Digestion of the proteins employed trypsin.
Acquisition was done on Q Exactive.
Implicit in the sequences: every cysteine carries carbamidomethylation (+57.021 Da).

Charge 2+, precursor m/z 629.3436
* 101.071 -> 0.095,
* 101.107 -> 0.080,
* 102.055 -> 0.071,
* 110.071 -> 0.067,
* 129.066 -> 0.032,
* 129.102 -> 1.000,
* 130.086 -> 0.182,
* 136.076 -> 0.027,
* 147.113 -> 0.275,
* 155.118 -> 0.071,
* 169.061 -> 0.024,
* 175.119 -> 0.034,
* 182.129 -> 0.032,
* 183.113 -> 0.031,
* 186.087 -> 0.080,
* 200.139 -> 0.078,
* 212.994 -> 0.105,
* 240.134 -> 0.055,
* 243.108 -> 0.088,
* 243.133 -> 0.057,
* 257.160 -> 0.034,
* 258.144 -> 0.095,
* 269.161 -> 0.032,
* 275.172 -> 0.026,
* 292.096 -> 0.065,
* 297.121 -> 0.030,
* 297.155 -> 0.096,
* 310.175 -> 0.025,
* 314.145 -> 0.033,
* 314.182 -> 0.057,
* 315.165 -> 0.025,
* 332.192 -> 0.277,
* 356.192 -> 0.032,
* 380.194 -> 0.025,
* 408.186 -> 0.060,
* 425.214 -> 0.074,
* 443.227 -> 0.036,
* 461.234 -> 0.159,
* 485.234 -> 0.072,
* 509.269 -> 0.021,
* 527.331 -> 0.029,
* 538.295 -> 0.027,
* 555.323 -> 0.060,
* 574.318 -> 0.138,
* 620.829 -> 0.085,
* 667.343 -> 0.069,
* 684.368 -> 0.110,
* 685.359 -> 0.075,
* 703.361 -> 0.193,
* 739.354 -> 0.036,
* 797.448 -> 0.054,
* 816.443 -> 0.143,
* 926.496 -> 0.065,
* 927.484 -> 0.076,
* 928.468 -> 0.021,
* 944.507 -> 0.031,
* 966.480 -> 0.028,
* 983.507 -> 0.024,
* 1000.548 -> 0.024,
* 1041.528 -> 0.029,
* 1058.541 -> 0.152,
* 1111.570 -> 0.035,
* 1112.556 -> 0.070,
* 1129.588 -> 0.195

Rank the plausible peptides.
KANQIEIEGQK (0.99)

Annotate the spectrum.
- y1, 147.113
- y2, 275.172
- y3, 332.192
- y4, 461.234
- y5, 574.318
- y6, 703.361
- y7, 816.443
- y8, 944.507
- y9, 1058.541
- y10, 1129.588
- b2, 200.139
- b3, 314.182
- b5, 555.323
- b6, 684.368
- b7, 797.448
- b8, 926.496
- b9, 983.507
- b10, 1111.570
- y1-H2O, 129.102
- y1-NH3, 130.086
- y2-H2O, 257.160
- y2-NH3, 258.144
- y3-NH3, 315.165
- y4-H2O, 443.227
- y6-H2O, 685.359
- y8-NH3, 927.484
- y9-NH3, 1041.528
- y10-NH3, 1112.556
- b2-H2O, 182.129
- b2-NH3, 183.113
- b3-NH3, 297.155
- b4-NH3, 425.214
- b5-NH3, 538.295
- b5-H2O^2, 269.161
- b6-NH3, 667.343
- b9-NH3, 966.480
- a1, 101.107
- a5, 527.331
- precursor-NH3^2, 620.829
- internal AN, 186.087
- internal NQ, 243.108
- internal IE, 243.133
- internal ANQ, 314.145
- internal NQI, 356.192
- internal NQIE, 485.234
- Imm-Q, 101.071
- Imm-E, 102.055

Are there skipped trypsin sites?
Yes: after K1 (1 in all).

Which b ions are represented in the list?
b2, b3, b5, b6, b7, b8, b9 and b10.